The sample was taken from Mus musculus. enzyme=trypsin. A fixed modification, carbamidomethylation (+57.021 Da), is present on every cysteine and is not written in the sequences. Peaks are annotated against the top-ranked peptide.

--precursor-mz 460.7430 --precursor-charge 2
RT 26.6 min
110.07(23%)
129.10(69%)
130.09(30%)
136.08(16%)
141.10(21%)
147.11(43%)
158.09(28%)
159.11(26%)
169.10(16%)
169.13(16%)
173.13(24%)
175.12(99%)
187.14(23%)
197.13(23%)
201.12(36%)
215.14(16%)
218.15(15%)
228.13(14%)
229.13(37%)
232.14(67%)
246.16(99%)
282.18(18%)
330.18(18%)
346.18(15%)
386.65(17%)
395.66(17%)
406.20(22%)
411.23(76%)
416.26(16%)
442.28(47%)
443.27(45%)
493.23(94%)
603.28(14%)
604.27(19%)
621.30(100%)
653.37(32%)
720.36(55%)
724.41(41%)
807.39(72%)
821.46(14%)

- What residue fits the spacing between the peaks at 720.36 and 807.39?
  Delta = 87.03; match: serine (S) (residue mass 87.03).

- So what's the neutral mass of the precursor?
  Evaluating 2 × (m/z − 1.00728) gives 919.471 Da.

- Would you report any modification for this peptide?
  No reportable modification.

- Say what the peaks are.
  175.12: y1 +R; 406.20: y4 +SGS; 493.23: y5 +S; 621.30: y6 +Q; 720.36: y7 +V; 807.39: y8 +S; 201.12: b2 +LS; 158.09: y1-NH3; 603.28: y6-H2O; 604.27: y6-NH3; 282.18: b3-H2O; 173.13: a2

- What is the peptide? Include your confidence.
  - LSVQSSGSR, probability 99%